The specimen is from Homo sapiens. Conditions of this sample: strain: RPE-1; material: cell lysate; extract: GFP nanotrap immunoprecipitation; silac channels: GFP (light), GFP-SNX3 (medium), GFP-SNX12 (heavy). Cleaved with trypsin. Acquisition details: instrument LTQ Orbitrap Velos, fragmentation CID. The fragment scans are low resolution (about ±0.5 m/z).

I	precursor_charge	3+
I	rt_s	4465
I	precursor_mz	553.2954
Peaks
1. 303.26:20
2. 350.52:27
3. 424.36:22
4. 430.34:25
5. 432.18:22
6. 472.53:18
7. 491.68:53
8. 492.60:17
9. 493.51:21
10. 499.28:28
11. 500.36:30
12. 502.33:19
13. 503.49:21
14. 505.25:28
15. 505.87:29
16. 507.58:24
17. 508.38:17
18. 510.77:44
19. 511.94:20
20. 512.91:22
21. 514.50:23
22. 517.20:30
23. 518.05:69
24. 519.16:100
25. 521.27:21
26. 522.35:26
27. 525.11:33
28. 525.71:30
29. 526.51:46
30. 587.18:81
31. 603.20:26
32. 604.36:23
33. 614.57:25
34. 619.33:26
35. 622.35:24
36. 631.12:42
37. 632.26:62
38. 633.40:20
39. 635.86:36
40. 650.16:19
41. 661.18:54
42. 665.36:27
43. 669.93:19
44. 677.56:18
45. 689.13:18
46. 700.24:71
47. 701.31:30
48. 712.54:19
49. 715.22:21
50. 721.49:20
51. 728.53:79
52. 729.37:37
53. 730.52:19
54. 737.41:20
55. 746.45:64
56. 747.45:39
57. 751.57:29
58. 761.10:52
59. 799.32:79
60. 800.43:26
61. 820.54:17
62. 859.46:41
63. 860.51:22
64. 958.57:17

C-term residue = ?
Arginine, R.

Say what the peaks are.
mz,ion
303.26,y2
432.18,y3
519.16,y4
632.26,y5
746.45,y6
859.46,y7
430.34,y7++
958.57,y8
761.10,y13++
587.18,b5
700.24,b6
799.32,b7
633.40,y5 13C
701.31,b6 13C
747.45,y6 13C
800.43,b7 13C
860.51,y7 13C

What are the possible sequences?
  HGDNYLVLNLSEKR (confident, 99%)